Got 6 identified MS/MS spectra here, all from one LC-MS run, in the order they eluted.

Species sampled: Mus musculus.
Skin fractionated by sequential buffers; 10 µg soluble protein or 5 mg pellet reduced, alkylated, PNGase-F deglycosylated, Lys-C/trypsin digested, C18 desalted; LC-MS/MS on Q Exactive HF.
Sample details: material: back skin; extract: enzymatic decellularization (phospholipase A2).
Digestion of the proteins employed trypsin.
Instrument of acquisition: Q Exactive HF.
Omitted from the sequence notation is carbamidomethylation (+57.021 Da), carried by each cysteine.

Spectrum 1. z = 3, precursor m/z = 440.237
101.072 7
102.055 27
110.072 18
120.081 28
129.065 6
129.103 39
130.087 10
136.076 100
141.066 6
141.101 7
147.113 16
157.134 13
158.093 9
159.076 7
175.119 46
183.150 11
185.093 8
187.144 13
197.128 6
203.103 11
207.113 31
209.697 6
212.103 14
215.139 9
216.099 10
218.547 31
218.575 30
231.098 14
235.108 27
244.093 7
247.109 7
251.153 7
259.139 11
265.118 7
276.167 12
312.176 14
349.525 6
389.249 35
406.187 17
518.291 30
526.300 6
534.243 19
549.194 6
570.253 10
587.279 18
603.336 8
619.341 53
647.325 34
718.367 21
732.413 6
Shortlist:
- NTKNEITELTR [99%]
Chemical formula: C54H95N17O21
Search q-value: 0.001
Organism: Mus musculus
Observed mass: 1317.689 Da
Peak assignments: 102.06 immonium E | 158.09 y1-NH3 | 175.12 y1 | 216.10 b2 | 259.14 y2-NH3 | 276.17 y2 | 389.25 y3 | 518.29 y4 | 570.25 b5-NH3 | 587.28 b5 | 619.34 y5 | 732.41 y6
Probably co-isolated: YALQACR [z=2] - 235.11 b2 | 406.19 y3 | 534.24 y4 | 647.33 y5 | 718.37 y6

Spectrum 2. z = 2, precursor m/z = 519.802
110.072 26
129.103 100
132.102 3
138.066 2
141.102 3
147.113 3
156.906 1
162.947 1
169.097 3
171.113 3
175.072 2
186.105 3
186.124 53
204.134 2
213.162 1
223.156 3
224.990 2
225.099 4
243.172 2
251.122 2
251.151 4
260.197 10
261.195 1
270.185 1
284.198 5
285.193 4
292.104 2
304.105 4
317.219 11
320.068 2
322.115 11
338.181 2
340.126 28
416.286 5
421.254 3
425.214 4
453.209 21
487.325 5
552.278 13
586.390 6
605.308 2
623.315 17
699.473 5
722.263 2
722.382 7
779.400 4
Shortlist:
- KWHRNGIK [90%]
Chemical formula: C47H75N17O10
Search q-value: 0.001
Observed mass: 1037.589 Da
Peak assignments: 110.07 immonium H | 129.10 y1-H2O | 147.11 y1 | 243.17 y2-NH3 | 260.20 y2 | 317.22 y3 | 722.38 b5 | 779.40 b6

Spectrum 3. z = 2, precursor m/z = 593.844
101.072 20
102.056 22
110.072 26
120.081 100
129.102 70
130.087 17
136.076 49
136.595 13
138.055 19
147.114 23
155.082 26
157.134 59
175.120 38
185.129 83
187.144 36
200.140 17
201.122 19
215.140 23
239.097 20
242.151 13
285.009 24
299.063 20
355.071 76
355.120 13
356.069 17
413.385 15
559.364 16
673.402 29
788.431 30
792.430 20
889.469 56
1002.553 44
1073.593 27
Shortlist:
- IALTDNSLIAR [99%]
Chemical formula: C51H91N15O17
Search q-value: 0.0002
Organism: Mus musculus
Observed mass: 1185.673 Da
Peak assignments: 157.13 a2 | 175.12 y1 | 185.13 b2 | 559.36 y5 | 673.40 y6 | 788.43 y7 | 889.47 y8 | 1002.55 y9 | 1073.59 y10

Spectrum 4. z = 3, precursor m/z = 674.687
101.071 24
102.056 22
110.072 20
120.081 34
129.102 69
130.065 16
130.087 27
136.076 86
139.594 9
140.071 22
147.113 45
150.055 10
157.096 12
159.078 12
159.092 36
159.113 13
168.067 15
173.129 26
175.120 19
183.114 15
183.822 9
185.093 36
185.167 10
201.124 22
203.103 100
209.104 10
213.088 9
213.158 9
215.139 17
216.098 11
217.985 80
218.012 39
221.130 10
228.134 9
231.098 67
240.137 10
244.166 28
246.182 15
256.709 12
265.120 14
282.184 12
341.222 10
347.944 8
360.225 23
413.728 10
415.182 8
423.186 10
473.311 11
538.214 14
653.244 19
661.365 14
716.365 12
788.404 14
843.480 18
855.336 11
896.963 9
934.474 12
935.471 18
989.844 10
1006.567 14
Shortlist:
- TETEGQKLEYEQLLNVK [90%]
Chemical formula: C88H144N22O32
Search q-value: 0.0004
Observed mass: 2021.039 Da
Peak assignments: 101.07 immonium Q | 102.06 immonium E | 129.10 y1-H2O | 130.09 y1-NH3 | 136.08 immonium Y | 147.11 y1 | 203.10 a2 | 213.09 b2-H2O | 231.10 b2 | 246.18 y2 | 341.22 internal-LLN | 360.23 y3 | 473.31 y4 | 1006.57 y8

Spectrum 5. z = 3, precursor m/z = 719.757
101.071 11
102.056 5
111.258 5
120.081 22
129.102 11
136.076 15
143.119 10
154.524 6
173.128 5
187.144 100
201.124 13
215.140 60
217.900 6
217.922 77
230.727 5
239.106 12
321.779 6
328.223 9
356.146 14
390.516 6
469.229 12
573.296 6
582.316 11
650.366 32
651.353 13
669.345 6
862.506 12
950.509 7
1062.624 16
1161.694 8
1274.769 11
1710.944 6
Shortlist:
- TLLSPEEILVSIVIPYSRK [90%]
Chemical formula: C100H169N23O29
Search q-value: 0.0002
Organism: Mus musculus
Observed mass: 2156.249 Da
Peak assignments: 102.06 immonium E | 129.10 y1-H2O | 136.08 immonium Y | 173.13 internal-LS-CO | 187.14 a2 | 201.12 internal-LS | 215.14 b2 | 328.22 b3 | 356.15 internal-PEE | 469.23 internal-PEEI | 650.37 y5 | 862.51 y7 | 1062.62 y9 | 1161.69 y10 | 1274.77 y11

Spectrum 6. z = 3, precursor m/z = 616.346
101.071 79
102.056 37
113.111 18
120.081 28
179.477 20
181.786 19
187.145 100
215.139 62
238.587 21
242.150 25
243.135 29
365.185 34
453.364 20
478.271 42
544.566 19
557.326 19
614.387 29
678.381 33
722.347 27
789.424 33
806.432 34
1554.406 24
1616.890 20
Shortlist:
- TLQTLEIELQSLLAM(+15.99)K [90%]
Chemical formula: C81H143N19O27S
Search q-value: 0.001
Organism: Mus musculus
Observed mass: 1846.016 Da
Peak assignments: 101.07 immonium Q | 102.06 immonium E | 187.15 a2 | 215.14 b2 | 242.15 internal-LQ | 243.14 internal-LE | 365.19 y3 | 478.27 y4 | 557.33 b5 | 614.39 y6-CH4SO | 678.38 y6 | 789.42 y7-NH3 | 806.43 y7